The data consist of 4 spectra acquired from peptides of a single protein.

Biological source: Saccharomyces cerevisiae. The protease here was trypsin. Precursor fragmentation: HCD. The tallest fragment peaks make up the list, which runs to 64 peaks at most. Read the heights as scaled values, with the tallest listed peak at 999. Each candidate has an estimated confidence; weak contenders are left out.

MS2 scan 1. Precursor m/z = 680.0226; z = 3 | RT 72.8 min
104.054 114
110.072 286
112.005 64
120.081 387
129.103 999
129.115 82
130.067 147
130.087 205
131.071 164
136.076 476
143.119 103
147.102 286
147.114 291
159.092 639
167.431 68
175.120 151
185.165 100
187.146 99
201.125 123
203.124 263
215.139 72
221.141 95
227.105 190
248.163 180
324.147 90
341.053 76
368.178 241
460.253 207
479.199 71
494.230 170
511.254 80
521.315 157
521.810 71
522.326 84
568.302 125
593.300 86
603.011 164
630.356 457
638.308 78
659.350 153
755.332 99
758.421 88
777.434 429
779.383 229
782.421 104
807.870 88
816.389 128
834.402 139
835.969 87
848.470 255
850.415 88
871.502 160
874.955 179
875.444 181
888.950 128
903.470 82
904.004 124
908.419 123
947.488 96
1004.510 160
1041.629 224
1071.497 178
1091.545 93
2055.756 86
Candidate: AGYKPSETIGWAFGLGLDR
Estimated probability: 0.99
Other contenders: none in contention
Peaks accounted for: 120.081 imm F, 129.115 imm R, 136.076 imm Y, 159.092 imm W, 175.120 y1, 460.253 y4, 630.356 y6, 777.434 y7, 816.389 b8-H2O, 834.402 b8, 848.470 y8, 874.955 b17^2+, 947.488 b9, 1004.510 b10
Likely interfering peptide: VLKPGGTFAVYEWVMTDK (3+, m/z 681.02): 147.114 y1, 494.230 y4, 593.300 y5, 779.383 y6, 871.502 b9, 908.419 y7

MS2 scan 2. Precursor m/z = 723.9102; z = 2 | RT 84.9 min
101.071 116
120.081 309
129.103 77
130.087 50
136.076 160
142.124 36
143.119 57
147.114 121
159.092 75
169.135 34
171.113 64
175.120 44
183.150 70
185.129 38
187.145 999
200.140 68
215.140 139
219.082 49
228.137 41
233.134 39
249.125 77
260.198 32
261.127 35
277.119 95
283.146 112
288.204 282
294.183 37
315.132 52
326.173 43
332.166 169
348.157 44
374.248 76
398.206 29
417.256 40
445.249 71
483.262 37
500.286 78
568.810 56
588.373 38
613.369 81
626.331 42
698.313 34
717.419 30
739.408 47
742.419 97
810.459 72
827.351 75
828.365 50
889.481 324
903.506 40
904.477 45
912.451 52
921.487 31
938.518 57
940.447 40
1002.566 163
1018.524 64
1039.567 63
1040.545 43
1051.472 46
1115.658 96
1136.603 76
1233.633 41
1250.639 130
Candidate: IAM[Oxidation]LLFEIPDIR
Estimated probability: 0.99
Other contenders: none in contention
Peaks accounted for: 120.081 imm F, 175.120 y1, 185.129 b2, 288.204 y2, 326.173 int. IPD, 332.166 b3, 374.248 int. LLF, 417.256 a4, 445.249 b4, 483.262 y4-NH3, 500.286 y4, 613.369 y5, 742.419 y6, 889.481 y7, 1002.566 y8, 1115.658 y9

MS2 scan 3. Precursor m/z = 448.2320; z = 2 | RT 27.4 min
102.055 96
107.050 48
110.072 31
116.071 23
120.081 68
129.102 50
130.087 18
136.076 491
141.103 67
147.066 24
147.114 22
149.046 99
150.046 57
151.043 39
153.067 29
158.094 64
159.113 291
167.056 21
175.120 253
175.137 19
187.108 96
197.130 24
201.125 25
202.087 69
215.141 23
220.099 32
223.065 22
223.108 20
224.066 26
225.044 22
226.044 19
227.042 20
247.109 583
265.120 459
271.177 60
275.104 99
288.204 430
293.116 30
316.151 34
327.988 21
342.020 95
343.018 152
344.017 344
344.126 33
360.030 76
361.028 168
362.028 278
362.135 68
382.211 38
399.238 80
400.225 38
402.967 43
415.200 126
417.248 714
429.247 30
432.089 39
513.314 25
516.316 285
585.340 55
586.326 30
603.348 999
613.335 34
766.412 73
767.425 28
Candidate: EYSVELR
Estimated probability: 0.99
Other contenders: none in contention
Peaks accounted for: 102.055 a1, 136.076 imm Y, 158.094 y1-NH3, 159.113 int. SV-CO, 175.120 y1, 187.108 int. SV, 265.120 a2, 271.177 y2-NH3, 275.104 b2-H2O, 288.204 y2, 293.116 b2, 316.151 int. SVE, 362.135 b3-H2O, 399.238 y3-H2O, 417.248 y3, 516.316 y4, 585.340 y5-H2O, 586.326 y5-NH3, 603.348 y5, 766.412 y6

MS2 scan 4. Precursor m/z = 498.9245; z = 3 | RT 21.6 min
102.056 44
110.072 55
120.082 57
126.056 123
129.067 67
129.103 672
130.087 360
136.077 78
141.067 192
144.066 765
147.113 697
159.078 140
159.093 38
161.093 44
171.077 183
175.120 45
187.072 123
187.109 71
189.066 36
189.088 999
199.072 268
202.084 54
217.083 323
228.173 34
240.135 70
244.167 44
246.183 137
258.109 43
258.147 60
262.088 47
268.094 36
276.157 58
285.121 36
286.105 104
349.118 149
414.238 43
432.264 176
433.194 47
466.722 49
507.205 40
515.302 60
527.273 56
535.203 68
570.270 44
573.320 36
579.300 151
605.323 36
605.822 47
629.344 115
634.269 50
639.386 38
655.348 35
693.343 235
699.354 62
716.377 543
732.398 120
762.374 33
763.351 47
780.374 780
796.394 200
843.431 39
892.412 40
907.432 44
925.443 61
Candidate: ADVGVKEPM[Oxidation]YIEK
Estimated probability: 0.99
Other contenders: none in contention
Peaks accounted for: 102.056 imm E, 129.103 y1-H2O, 130.087 y1-NH3, 136.077 imm Y, 147.113 y1, 159.078 a2, 187.072 b2, 258.147 a3, 276.157 y2, 414.238 int. GVKE, 527.273 y8^2+, 573.320 y10-CH4SO^2+, 605.323 y10^2+, 605.822 y10^2+ 13C, 699.354 y5, 732.398 y6-CH4SO, 796.394 y6, 907.432 y7-H2O, 925.443 y7
Likely interfering peptide: DTSNM[Oxidation]WVK (2+, m/z 498.73): 217.083 b2, 246.183 y2, 432.264 y3, 579.300 y4, 693.343 y5, 780.374 y6

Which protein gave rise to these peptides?
Phenylalanine--tRNA ligase, mitochondrial (MSF1, P08425).

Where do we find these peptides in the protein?
ADVGVKEPMYIEK (181-193), AGYKPSETIGWAFGLGLDR (317-335), IAMLLFEIPDIR (336-347), EYSVELR (463-469).

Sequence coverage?
Of 469 residues, they cover 51 (11%).